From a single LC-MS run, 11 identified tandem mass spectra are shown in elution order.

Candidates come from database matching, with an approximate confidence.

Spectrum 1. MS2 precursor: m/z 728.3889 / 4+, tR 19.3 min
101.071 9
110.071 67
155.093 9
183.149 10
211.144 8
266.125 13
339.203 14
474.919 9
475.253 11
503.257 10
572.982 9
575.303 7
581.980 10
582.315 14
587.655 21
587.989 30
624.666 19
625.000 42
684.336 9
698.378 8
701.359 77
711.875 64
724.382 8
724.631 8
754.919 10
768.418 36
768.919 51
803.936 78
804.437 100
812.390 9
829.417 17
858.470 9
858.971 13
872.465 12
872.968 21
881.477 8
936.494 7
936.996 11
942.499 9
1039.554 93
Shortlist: {"[TMTpro]-QGHREPVQGEIAHQPLQPTGPSSR": "highly likely"}
Mods: a TMTpro tag on the N-terminus
Bond coverage: 9 of 23
Source protein: Histidine-rich calcium-binding protein (Hrc, Q9WVE4)
Location: 495-518
Ion assignments:
imm Q 101.07
imm H 110.07
int(PL-CO) 183.15
int(PL) 211.14
int(HQ) 266.13
int(QPL) 339.20
b10^3 474.92
b10^3 13C 475.25
y5 503.26
y11-H2O^2 575.30
b13^3 581.98
b13^3 13C 582.32
b14^3 624.67
b14^3 13C 625.00
y7-NH3 684.34
y7 701.36
b10^2 711.88
b11^2 768.42
b11^2 13C 768.92
b12^2 803.94
b12^2 13C 804.44
y8-NH3 812.39
y8 829.42
b13^2 872.47
b13^2 13C 872.97
b14^2 936.49
b14^2 13C 937.00
y9 942.50
y10 1039.55

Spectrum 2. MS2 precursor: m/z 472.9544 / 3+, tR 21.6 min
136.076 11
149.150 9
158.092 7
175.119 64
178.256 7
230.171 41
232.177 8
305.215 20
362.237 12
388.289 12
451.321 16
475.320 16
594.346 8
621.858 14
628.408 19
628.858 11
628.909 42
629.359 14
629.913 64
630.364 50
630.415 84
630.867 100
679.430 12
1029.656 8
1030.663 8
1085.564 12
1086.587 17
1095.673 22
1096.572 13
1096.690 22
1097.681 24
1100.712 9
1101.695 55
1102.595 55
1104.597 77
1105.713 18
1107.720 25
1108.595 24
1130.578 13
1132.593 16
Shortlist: {"[TMTpro]-GIYK[TMTpro]GDR": "highly likely"}
Mods: a TMTpro tag on the N-terminus and a TMTpro tag on K4
Bond coverage: 3 of 6
Source protein: Transmembrane emp24 domain-containing protein 2 (Tmed2, Q9R0Q3)
Location: 68-74
Ion assignments:
imm Y 136.08
y1-NH3 158.09
y1 175.12
whole tag 305.22
b1 362.24
b2 475.32

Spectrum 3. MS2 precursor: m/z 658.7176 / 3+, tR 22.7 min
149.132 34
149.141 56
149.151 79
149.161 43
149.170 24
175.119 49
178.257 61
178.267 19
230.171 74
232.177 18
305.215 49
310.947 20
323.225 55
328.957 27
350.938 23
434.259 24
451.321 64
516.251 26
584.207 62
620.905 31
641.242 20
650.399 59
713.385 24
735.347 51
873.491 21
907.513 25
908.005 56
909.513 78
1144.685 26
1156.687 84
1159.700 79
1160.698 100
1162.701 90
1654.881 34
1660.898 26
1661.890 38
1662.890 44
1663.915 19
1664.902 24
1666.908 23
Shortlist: {"[TMTpro]-EGEDQK[TMTpro]EVK[TMTpro]": "highly likely"}
Mods: a TMTpro tag on the N-terminus, a TMTpro tag on K6 and a TMTpro tag on K9
Bond coverage: 3 of 8
Source protein: Dynactin subunit 4 (Dctn4, Q8CBY8)
Location: 214-222
Ion assignments:
whole tag 305.22
b1 434.26
y1 451.32
b4 735.35

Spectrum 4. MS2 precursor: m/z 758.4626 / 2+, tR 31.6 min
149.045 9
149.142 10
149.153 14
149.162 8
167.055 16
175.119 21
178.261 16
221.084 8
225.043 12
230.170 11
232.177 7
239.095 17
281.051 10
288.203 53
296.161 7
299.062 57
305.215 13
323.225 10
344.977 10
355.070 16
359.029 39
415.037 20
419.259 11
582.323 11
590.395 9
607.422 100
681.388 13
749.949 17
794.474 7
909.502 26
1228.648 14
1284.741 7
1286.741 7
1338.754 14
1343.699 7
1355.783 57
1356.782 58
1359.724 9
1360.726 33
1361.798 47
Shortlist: {"[TMTpro]-NYVIDK[TMTpro]R": "almost certain"}
Mods: a TMTpro tag on the N-terminus and a TMTpro tag on K6
Bond coverage: 6 of 6
Source protein: Titin (Ttn, A2ASS6)
Location: 25938-25944
Ion assignments:
y1 175.12
whole tag 305.22
b1 419.26
b2 582.32
y2-NH3 590.40
y2 607.42
b3 681.39
p-NH3^2 749.95
b4 794.47
b5 909.50

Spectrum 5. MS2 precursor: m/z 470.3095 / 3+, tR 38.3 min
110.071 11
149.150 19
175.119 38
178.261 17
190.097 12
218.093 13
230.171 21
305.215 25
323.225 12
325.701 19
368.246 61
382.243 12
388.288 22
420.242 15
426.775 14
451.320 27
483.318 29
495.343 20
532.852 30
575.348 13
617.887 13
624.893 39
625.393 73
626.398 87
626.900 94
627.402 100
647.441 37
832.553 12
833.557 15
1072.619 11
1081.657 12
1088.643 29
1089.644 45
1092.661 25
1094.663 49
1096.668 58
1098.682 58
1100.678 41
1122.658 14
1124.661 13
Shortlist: {"[TMTpro]-DK[TMTpro]LVIGR": "highly likely"}
Mods: a TMTpro tag on the N-terminus and a TMTpro tag on K2
Bond coverage: 5 of 6
Source protein: Small ribosomal subunit protein bS1m (Mrps28, Q9CY16)
Location: 96-102
Ion assignments:
y1 175.12
whole tag 305.22
b1 420.24
b2^2 426.78
b3^2 483.32
y6^2 495.34
b4^2 532.85

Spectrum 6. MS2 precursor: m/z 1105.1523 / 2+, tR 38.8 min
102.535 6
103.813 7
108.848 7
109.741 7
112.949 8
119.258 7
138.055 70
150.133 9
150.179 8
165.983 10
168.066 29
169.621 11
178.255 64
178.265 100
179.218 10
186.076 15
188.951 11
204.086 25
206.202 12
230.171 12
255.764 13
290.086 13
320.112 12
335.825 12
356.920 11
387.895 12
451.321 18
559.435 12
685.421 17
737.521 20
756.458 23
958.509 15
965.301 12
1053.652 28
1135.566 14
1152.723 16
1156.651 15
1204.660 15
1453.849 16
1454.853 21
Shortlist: {"[TMTpro]-K[TMTpro]STQVVSDAAYK[TMTpro]": "almost certain"}
Mods: a TMTpro tag on the N-terminus, a TMTpro tag on K1 and a TMTpro tag on K12
Bond coverage: 7 of 11
Source protein: LIM zinc-binding domain-containing Nebulette (Nebl, Q9DC07)
Location: 148-159
Ion assignments:
y1 451.32
y3 685.42
b1 737.52
y4 756.46
y6 958.51
b4 1053.65
b5 1152.72
y8 1156.65
b8 1453.85
b8 13C 1454.85

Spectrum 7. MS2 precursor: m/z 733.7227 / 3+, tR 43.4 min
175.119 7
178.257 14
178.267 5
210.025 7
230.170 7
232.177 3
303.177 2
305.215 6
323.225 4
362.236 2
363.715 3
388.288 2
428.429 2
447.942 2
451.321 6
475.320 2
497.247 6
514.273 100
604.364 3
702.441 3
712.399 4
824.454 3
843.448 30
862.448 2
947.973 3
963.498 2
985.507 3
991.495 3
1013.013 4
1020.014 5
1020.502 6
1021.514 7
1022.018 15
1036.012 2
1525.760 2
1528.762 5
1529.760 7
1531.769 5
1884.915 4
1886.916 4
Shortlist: {"[TMTpro]-GLEEEEK[TMTpro]FDPNQR": "almost certain"}
Mods: a TMTpro tag on the N-terminus and a TMTpro tag on K7
Bond coverage: 9 of 12
Source protein: ATP-dependent RNA helicase DHX29 (Dhx29, Q6PGC1)
Location: 249-261
Ion assignments:
y1 175.12
y2 303.18
whole tag 305.22
b1 362.24
b2 475.32
y4-NH3 497.25
y4 514.27
b3 604.36
b7^2 712.40
b9^2 843.45
b5 862.45
a6 963.50
b6 991.50

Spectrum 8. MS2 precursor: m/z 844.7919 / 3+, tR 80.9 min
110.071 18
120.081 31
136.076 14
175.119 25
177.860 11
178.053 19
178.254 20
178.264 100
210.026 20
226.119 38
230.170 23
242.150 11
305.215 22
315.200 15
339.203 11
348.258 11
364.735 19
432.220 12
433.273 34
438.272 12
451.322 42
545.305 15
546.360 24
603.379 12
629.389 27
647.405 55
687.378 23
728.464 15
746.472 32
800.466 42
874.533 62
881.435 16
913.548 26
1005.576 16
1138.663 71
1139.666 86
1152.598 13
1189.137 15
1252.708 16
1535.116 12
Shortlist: {"[TMTpro]-QLTVQMM[Oxidation]QNPQILAALQER": "highly likely", "[TMTpro]-QLTVQM[Oxidation]MQNPQILAALQER": "less likely"}
Too few site-determining ions to place the modification firmly.
Mods: a TMTpro tag on the N-terminus and oxidation on M7
Bond coverage: 15 of 18
Source protein: Nucleosome assembly protein 1-like 1 (Nap1l1, P28656)
Location: 37-55
Ion assignments for the leading candidate:
y1 175.12
int(PQ) 226.12
int(QI) 242.15
whole tag 305.22
int(PQI) 339.20
y3 432.22
b1 433.27
y4 545.31
b2 546.36
b3-H2O 629.39
b3 647.41
y6 687.38
b4-H2O 728.46
b4 746.47
y7 800.47
b5 874.53
y8 913.55
b6 1005.58
y10 1138.66
y10 13C 1139.67
b7 1152.60
y11 1252.71

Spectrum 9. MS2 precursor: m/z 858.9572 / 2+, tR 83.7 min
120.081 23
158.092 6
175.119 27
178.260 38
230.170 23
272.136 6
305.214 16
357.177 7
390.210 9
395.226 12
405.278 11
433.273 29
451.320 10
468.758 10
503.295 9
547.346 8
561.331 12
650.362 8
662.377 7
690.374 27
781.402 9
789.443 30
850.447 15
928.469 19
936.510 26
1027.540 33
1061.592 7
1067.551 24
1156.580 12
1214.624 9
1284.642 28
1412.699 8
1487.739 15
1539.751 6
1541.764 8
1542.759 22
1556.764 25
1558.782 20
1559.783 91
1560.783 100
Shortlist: {"[TMTpro]-QQEVFMFLTNR": "almost certain"}
Mods: a TMTpro tag on the N-terminus
Bond coverage: 9 of 10
Ion assignments:
imm F 120.08
y1-NH3 158.09
y1 175.12
y2-NH3 272.14
whole tag 305.21
int(QEV) 357.18
y3 390.21
a1 405.28
b1 433.27
y4 503.30
b2 561.33
y5 650.36
a3 662.38
b3 690.37
y6 781.40
b4 789.44
p-NH3^2 850.45
y7 928.47
b5 936.51
y8 1027.54
b6 1067.55
y9 1156.58
b7 1214.62
y10 1284.64

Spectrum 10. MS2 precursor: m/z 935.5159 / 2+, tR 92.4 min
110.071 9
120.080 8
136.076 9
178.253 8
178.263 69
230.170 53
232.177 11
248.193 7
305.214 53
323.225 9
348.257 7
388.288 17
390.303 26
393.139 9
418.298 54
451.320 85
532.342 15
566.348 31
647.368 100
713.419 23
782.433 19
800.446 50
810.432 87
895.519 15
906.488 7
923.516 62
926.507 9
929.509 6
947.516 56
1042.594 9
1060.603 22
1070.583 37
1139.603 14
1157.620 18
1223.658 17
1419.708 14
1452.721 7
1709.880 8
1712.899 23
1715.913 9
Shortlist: {"[TMTpro]-LNDYIFSFDK[TMTpro]": "almost certain"}
Mods: a TMTpro tag on the N-terminus and a TMTpro tag on K10
Bond coverage: 9 of 9
Source protein: Arginine--tRNA ligase, cytoplasmic (Rars1, Q9D0I9)
Location: 513-522
Ion assignments:
imm F 120.08
imm Y 136.08
whole tag 305.21
a1 390.30
int(NDY) 393.14
b1 418.30
y1 451.32
b2 532.34
y2 566.35
b3 647.37
y3 713.42
y4-H2O 782.43
y4 800.45
b4 810.43
a5 895.52
b5-NH3 906.49
b5 923.52
p-H2O^2 926.51
y5-H2O 929.51
y5 947.52
y6-H2O 1042.59
y6 1060.60
b6 1070.58
b7-H2O 1139.60
b7 1157.62
y7 1223.66
b9 1419.71
y9 1452.72

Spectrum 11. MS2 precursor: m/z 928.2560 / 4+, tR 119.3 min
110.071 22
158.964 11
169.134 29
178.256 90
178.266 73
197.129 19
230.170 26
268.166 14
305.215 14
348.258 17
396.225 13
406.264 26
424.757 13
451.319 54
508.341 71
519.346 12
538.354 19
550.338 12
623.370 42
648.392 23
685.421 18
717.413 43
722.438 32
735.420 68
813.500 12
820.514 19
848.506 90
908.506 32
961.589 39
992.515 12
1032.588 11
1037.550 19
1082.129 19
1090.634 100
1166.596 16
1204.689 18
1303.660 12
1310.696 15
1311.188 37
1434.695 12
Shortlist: {"[TMTpro]-TIESILEPVAQQISHLVIMHEEGEVDGK[TMTpro]": "almost certain"}
Mods: a TMTpro tag on the N-terminus and a TMTpro tag on K28
Bond coverage: 19 of 27
Source protein: Vinculin (Vcl, Q64727)
Location: 8-35
Ion assignments:
imm H 110.07
int(PV-CO) 169.13
int(PV) 197.13
int(PVA) 268.17
whole tag 305.22
int(PVAQ) 396.23
b1 406.26
y1 451.32
y2 508.34
b2 519.35
y3 623.37
b3 648.39
b4-H2O 717.41
y4 722.44
b4 735.42
a5 820.51
b5 848.51
y6 908.51
b6 961.59
y15^2 992.52
b16^2 1032.59
y7 1037.55
b17^2 1082.13
b7 1090.63
y8 1166.60
y9 1303.66
y21^2 1310.70
y21^2 13C 1311.19
y10 1434.70

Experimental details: Material from Mus musculus was analysed. Sample conditions: material: heart. Digestion was done with trypsin. The measurements used Orbitrap Fusion Lumos as the mass spectrometer and HCD for fragmentation.